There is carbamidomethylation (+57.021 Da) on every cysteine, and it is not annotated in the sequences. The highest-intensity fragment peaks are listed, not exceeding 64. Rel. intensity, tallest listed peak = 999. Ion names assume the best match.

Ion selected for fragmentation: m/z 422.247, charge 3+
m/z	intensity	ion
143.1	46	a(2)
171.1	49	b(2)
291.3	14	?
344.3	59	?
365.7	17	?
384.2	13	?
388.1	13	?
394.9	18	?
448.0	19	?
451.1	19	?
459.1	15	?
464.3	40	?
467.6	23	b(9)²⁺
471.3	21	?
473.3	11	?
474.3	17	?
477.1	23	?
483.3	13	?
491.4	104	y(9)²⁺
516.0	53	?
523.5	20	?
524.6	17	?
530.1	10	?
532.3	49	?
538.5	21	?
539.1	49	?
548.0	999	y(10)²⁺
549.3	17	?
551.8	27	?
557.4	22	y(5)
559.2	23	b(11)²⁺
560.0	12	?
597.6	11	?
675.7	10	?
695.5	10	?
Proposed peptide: AVLSSHLPKIAE, probability 0.99
Modified residues: none | Chemical formula: C57H97N15O17 | Calculated mass: 1263.7187 Da | Bonds covered: 5 of 11 | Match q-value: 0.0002 | Protein: Probable gamma-glutamyl phosphate reductase (pro1, Q9UT44) | Protein's organism: Schizosaccharomyces pombe

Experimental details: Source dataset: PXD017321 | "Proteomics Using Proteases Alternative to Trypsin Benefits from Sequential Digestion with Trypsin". Species of origin: Schizosaccharomyces pombe OY26. Recorded for this sample: strain: oy26; material: whole cell lysate; extract: in-gel digest with GluC. The proteins underwent Glu-C digestion. Instrument used: LTQ Orbitrap Elite. Fragmentation used: CID. Fragment tolerance: 0.5 m/z.